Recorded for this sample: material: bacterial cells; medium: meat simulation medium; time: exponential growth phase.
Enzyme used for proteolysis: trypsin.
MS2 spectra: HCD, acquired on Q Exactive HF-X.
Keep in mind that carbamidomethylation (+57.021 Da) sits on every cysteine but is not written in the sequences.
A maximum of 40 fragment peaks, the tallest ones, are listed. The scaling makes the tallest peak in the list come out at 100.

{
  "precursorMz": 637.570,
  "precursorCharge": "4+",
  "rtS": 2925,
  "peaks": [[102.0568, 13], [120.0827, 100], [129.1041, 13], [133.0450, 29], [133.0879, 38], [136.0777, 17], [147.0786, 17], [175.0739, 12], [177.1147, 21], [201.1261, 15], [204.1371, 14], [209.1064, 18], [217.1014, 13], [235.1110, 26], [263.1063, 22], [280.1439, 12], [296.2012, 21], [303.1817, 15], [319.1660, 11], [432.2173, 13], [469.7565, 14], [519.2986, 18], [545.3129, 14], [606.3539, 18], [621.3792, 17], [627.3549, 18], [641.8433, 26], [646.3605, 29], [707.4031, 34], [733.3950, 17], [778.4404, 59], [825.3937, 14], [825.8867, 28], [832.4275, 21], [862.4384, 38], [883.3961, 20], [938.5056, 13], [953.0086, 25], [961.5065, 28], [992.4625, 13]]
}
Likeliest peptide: AHAIFKN[Deamidated]GMTPIICCGETLEQR, moderate, 75%; else another sequence or form, very weak, 25%
Measured neutral mass: 2546.251 Da
What each peak is: 102.0568 = imm E; 120.0827 = imm F; 133.0450 = imm C(cam); 209.1064 = b2; 280.1439 = b3; 303.1817 = y2; 545.3129 = y4; 641.8433 = b12²⁺; 646.3605 = y5; 832.4275 = y7; 992.4625 = y8